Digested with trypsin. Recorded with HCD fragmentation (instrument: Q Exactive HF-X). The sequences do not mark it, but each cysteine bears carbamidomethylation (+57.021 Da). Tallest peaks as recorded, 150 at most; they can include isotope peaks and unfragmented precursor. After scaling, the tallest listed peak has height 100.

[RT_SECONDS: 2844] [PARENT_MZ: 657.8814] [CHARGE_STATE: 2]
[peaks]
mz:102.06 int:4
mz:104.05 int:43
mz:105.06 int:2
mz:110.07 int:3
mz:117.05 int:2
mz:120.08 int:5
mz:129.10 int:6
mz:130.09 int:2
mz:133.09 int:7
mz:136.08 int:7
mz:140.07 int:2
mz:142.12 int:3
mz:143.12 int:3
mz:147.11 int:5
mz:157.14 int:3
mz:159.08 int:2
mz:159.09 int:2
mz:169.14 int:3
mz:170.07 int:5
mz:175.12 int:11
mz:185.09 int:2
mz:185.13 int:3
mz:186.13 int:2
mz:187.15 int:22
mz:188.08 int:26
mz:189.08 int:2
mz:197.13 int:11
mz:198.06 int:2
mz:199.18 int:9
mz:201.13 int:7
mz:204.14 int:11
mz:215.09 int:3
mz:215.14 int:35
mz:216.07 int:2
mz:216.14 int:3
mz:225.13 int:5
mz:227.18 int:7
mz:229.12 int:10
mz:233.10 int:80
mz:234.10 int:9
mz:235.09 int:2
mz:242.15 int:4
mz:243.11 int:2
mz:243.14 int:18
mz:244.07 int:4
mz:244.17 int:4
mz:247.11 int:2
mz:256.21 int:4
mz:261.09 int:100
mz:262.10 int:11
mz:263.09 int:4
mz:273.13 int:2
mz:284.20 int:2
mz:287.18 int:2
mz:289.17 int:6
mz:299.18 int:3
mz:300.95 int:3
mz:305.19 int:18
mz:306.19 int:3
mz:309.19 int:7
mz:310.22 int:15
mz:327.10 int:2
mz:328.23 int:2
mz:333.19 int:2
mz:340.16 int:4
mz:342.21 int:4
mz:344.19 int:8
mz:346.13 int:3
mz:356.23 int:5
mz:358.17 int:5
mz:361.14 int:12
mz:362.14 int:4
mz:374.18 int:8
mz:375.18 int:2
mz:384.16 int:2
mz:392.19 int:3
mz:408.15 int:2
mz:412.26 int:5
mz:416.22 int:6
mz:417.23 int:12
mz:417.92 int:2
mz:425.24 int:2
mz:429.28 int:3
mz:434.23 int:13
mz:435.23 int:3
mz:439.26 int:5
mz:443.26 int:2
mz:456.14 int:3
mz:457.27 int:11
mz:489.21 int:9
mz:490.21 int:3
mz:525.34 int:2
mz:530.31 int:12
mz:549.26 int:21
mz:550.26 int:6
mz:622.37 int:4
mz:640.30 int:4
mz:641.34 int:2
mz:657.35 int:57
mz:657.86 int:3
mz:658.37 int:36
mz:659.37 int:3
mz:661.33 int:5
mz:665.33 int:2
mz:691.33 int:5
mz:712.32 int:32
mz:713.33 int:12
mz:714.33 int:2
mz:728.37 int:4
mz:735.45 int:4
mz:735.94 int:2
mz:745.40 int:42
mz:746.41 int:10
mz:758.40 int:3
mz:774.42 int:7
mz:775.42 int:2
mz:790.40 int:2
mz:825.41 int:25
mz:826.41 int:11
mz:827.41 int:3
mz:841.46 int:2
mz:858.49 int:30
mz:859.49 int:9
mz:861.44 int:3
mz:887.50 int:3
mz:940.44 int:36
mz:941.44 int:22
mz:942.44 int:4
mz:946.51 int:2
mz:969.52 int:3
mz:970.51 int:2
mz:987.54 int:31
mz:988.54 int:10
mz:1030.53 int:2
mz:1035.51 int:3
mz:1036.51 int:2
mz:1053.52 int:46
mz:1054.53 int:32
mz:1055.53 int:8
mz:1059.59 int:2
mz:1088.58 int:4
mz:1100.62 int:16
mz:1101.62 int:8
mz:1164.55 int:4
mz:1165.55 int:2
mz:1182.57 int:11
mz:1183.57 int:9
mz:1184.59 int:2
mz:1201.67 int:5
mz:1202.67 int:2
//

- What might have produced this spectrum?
  ITIELSQIQNR
ID confidence: confident, 99%

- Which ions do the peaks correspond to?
  102.06 is imm(E); 175.12 is y1; 187.15 is a2; 197.13 is b2-H2O; 215.14 is b2; 216.14 is b2 M+1; 289.17 is y2; 310.22 is b3-H2O; 328.23 is b3; 344.19 is int TIE; 417.23 is y3; 429.28 is a4; 439.26 is b4-H2O; 443.26 is int IELS; 457.27 is b4; 530.31 is y4; 728.37 is y6-NH3; 745.40 is y6; 746.41 is y6 M+1; 841.46 is y7-NH3; 858.49 is y7; 859.49 is y7 M+1; 969.52 is y8-H2O; 970.51 is y8-NH3; 987.54 is y8; 988.54 is y8 M+1; 1100.62 is y9; 1101.62 is y9 M+1; 1201.67 is y10; 1202.67 is y10 M+1
Likely also present: MELDLYDETGK, charge 2, m/z 657.31; its peaks: 147.11 is y1; 204.14 is y2; 261.09 is b2; 305.19 is y3; 374.18 is b3; 434.23 is y4; 489.21 is b4; 549.26 is y5; 712.32 is y6; 825.41 is y7; 940.44 is y8; 1053.52 is y9; 1182.57 is y10